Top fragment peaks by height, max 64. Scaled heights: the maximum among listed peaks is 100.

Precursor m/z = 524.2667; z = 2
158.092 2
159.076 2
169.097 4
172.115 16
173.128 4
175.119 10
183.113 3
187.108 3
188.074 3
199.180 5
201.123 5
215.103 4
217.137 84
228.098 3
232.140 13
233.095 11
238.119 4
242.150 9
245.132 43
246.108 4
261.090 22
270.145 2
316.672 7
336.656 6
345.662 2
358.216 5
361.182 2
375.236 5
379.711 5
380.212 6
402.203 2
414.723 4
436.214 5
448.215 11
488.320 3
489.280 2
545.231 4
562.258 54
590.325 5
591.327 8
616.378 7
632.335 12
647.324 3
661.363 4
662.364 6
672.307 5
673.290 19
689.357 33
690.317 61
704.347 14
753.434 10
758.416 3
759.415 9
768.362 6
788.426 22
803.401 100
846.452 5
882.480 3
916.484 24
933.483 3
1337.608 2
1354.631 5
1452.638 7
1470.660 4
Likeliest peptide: MLLQNSEGR
Est. probability: 0.99
Molecular formula: C42H74N14O15S
Calculated mass: 1046.5179 Da
Mass error: +0.9 ppm
Bonds covered: 8 of 8
Observed mass: 1046.519 Da
Residues the ladder does not order: none
Ions assigned:
y1-NH3	158.092
y1	175.119
a2	217.137
y2	232.140
internal-LQ	242.150
b2	245.132
y6-H2O 2+	336.656
y6 2+	345.662
b3	358.216
y3	361.182
y7 2+	402.203
y4	448.215
y5-NH3	545.231
y5	562.258
y6-H2O	672.307
y6-NH3	673.290
y6	690.317
y7	803.401
y8	916.484

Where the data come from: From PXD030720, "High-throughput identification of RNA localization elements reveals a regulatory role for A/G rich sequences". Species: Mus musculus. Recorded for this sample: material: RNA pull-down eluate from differentiated neuronal cell lysate; extract: desthiobiotinylated RNA affinity purification. enzyme=trypsin. MS used: Q Exactive HF. Fragment m/z values are singly charged equivalents where a charge could be assigned, and as recorded otherwise.